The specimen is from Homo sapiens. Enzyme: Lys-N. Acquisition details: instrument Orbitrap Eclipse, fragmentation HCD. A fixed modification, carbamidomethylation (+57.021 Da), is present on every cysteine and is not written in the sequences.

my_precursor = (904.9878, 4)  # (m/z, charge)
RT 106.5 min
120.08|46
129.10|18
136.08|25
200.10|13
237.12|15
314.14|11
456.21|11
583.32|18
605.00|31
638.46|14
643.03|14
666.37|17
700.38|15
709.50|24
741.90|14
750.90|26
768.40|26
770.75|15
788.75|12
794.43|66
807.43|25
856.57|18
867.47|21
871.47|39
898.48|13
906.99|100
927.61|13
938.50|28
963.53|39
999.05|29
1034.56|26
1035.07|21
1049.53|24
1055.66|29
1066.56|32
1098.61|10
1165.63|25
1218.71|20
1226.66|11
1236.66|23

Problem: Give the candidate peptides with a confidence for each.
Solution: KSLEDALRQTASVTLQAIAAQNAAVQAVNAHSNIL
How sure: high, 99%

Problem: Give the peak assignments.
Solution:
b17²⁺: 906.99
b23³⁺: 794.43
b16²⁺: 871.47
b18²⁺: 963.53
y10: 1066.56
b17³⁺: 605.00
b19²⁺: 999.05
y9: 938.50
b14²⁺: 750.90
b20²⁺: 1034.56
y7: 768.40
b15²⁺: 807.43
y11: 1165.63
y10-NH3: 1049.53
y12: 1236.66
y8: 867.47
y5: 583.32
b19³⁺: 666.37
b13²⁺: 700.38
b22³⁺: 770.75
b14-H2O²⁺: 741.90
int. QA: 200.10
b17-NH3²⁺: 898.48
int. AQN: 314.14
b24²⁺: 1226.66
b21²⁺: 1098.61
Likely also present: KALVLIAFAQYLQQCPFEDHVKLVNEVTEFA/4 at m/z 905.97, with y2 237.12, b6 638.46, b7 709.50, b8 856.57, b10 1055.66